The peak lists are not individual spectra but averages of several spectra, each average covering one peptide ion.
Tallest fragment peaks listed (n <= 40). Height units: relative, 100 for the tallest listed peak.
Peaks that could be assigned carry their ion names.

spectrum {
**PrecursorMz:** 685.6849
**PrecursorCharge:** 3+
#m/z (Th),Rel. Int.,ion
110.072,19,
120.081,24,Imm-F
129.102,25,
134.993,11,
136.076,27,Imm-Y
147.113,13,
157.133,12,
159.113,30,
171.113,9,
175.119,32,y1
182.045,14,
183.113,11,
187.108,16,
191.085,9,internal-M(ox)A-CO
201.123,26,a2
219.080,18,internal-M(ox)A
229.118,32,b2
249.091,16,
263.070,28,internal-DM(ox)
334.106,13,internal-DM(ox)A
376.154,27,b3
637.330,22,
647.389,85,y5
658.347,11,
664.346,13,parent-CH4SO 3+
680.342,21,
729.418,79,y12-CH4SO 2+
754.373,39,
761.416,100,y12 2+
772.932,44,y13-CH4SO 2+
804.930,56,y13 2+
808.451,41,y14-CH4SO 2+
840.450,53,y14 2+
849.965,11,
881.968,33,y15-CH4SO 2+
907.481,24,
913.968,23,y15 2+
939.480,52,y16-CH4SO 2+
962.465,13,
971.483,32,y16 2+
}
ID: IDM(ox)ASPFIVM(ox)RDPVLYR
Confidence: fairly confident, 90%
Modifications: oxidation on M3 and oxidation on M10
Formula: C92H147N23O26S2
Calculated monoisotopic mass: 2054.0329 Da
Matched intensity: 73%
Bonds covered: 7 of 16
From protein: Glutamine--tRNA ligase (glnS, P00962)
Residues the ladder does not order: P6-D12, P13-Y16

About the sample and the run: The sample was taken from Escherichia coli. MS2 fragmentation method: HCD.